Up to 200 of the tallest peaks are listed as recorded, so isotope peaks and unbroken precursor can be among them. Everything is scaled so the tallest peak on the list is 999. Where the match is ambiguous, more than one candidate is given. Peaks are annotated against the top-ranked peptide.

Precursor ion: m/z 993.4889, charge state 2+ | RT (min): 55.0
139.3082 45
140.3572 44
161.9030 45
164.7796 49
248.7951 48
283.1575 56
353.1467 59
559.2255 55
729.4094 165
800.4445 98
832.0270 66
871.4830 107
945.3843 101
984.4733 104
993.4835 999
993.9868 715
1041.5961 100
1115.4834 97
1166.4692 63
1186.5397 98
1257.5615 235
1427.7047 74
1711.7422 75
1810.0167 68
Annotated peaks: 729.4094 -> y6; 800.4445 -> y7; 871.4830 -> y8; 1041.5961 -> y10; 1427.7047 -> y14; 559.2255 -> b5; 945.3843 -> b9; 1115.4834 -> b11; 1186.5397 -> b12; 1257.5615 -> b13; 1711.7422 -> b17; 984.4733 -> precursor-18^2; 993.4835 -> precursor^2; 993.9868 -> precursor^2 isotope
Assignment: KDGEEGEEAAVAAPEEVKK
Est. probability: 0.90
Modified residues: none | Chemical formula: C83H136N22O34 | Calculated mass: 1984.9589 Da | Share of listed intensity explained: 85% | Source protein: Small ribosomal subunit protein eS8z (RPS8A, Q93VG5) | Location: 134-152 | Species: Arabidopsis thaliana | Measured neutral mass: 1984.963 Da | Order taken from the database: K1-E5, G6-A9, A10-V11, P14-V17

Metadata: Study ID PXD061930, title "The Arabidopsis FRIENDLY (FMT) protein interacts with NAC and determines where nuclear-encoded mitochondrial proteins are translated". The origin of the sample is Arabidopsis thaliana. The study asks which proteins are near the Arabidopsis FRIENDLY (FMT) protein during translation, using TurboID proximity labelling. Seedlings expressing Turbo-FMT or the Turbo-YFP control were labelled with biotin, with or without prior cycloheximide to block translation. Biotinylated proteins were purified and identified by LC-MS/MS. Recorded for this sample: material: seedlings; time: 8 days growth, 6 h biotin labelling; medium: liquid medium; extract: streptavidin-purified biotinylated proteins, on-bead trypsin digest. The digest was prepared with trypsin. Measurements were performed with Q Exactive Plus as the instrument.